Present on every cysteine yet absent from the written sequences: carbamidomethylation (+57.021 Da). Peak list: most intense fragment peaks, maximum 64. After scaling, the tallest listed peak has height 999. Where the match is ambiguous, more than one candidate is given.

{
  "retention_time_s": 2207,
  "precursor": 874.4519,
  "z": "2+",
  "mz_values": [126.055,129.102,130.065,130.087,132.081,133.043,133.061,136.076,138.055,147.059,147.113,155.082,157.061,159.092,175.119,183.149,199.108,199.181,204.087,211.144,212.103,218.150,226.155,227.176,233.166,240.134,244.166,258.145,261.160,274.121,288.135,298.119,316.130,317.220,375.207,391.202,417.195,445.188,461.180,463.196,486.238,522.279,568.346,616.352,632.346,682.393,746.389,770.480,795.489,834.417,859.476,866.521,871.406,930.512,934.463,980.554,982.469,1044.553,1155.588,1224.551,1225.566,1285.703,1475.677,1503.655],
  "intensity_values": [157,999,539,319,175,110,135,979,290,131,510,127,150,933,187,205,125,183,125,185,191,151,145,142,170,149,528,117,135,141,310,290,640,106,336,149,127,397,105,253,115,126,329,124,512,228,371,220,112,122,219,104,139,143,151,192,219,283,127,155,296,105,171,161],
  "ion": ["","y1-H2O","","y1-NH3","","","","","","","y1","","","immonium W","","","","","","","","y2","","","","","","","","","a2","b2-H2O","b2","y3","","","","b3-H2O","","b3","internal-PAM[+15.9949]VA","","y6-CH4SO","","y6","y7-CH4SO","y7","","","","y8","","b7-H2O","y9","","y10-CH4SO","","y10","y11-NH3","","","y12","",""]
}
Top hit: EWFLQNAINPAM[+15.9949]VAK
Chance of being right: 0.90
Formula: C80H122N20O22S
Calculated monoisotopic mass: 1746.8763 Da
Precursor error: +7.4 ppm
Explained intensity: 48%
Bonds covered: 10 of 14
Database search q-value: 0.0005
Source protein: Glucose-6-phosphate isomerase (M513_06373, A0A085M671)
Order not shown by the fragments: E1-W2, L4-Q5, P10-M12

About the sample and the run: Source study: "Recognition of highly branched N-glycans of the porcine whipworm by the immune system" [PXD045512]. Sample: Trichuris suis. The digesting enzyme was trypsin. The instrument was Q Exactive.